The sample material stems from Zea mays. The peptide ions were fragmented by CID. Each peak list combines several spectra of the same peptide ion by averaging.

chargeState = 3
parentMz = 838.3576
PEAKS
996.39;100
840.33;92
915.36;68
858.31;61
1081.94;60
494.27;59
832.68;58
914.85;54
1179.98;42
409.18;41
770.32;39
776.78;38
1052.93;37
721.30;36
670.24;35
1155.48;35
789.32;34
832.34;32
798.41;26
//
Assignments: 409.18 -> b4, 670.24 -> y5, 721.30 -> y17 3+, 770.32 -> y18 3+, 776.78 -> y12 2+, 789.32 -> y19 3+, 798.41 -> b7, 832.34 -> prec-H2O 3+, 832.68 -> prec-NH3 3+, 858.31 -> y13 2+, 914.85 -> y14 2+, 915.36 -> y14 2+ iso1, 996.39 -> y15 2+, 1052.93 -> y16 2+
Peptide matches: {"FGFGLYLYHQDDSHYDDHFH": "90%"}
Modifications: none
Chemical formula: C118H145N29O34
Explained intensity: 70%
Backbone bonds with an ion: 9 of 19
Order not shown by the fragments: H9-Y15, D16-H20